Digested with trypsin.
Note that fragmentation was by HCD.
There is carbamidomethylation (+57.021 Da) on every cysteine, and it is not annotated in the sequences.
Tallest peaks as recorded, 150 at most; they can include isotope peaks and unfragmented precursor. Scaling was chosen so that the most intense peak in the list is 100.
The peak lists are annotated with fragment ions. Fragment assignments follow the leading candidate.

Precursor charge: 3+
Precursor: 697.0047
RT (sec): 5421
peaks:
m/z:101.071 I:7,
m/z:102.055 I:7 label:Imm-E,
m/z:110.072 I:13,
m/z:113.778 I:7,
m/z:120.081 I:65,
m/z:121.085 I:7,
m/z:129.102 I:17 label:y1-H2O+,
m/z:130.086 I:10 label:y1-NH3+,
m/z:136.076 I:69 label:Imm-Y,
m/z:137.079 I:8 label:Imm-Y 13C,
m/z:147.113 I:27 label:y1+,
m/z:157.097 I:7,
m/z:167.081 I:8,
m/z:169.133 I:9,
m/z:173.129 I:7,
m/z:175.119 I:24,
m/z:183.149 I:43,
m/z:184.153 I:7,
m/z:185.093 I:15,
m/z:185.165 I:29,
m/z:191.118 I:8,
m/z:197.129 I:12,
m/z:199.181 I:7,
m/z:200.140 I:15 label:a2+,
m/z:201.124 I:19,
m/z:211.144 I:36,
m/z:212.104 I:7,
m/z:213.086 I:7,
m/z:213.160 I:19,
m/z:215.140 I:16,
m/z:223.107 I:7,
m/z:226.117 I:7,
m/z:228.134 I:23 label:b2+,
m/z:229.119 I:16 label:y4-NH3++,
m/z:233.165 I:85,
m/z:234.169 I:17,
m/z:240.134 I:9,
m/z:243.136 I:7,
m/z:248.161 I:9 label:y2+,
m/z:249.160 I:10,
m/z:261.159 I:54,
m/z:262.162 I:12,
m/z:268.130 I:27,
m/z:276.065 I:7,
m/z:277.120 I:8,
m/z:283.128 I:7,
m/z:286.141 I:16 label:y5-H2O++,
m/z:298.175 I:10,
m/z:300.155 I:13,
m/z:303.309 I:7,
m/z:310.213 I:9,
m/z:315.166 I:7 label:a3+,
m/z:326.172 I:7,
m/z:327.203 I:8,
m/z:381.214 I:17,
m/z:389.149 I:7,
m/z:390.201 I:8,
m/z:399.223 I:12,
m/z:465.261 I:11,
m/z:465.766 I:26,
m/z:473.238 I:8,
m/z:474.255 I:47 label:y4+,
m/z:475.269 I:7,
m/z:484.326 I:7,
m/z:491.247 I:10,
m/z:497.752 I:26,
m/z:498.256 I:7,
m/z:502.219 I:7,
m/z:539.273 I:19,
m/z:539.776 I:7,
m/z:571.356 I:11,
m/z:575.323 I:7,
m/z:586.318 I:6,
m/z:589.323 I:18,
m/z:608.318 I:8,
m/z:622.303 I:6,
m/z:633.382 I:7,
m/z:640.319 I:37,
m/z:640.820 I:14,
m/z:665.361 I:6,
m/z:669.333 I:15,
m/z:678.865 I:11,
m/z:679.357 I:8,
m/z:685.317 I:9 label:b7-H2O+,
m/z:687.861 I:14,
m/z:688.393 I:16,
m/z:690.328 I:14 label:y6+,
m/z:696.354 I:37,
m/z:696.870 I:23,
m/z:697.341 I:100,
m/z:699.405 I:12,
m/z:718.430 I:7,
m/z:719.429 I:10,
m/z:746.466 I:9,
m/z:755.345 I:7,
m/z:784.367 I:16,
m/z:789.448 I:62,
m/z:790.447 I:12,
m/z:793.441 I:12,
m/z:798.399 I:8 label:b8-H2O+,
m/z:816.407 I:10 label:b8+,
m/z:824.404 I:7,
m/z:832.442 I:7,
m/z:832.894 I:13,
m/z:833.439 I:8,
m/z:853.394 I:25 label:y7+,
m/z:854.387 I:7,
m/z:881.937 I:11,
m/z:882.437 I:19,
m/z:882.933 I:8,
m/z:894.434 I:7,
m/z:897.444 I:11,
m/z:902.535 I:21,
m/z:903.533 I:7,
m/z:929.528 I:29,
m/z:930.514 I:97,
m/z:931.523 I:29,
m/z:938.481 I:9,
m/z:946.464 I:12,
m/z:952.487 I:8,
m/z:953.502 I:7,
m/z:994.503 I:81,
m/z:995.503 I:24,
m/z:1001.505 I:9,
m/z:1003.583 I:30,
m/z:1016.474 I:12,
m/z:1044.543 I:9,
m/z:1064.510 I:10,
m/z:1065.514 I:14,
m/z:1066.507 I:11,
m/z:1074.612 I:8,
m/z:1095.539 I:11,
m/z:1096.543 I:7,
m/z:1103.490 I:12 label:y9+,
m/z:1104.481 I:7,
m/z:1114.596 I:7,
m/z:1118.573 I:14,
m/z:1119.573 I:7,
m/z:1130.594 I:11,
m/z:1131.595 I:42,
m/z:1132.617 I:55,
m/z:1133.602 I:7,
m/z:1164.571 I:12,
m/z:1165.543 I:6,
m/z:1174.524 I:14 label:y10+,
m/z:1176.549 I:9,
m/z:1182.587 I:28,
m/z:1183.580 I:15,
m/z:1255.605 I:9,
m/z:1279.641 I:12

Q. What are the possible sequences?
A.
#1 INDTTGTLVASYYTDPETK [very high]

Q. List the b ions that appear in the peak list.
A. b2 and b8.

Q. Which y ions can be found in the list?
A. y1, y2, y4, y6, y7, y9 and y10.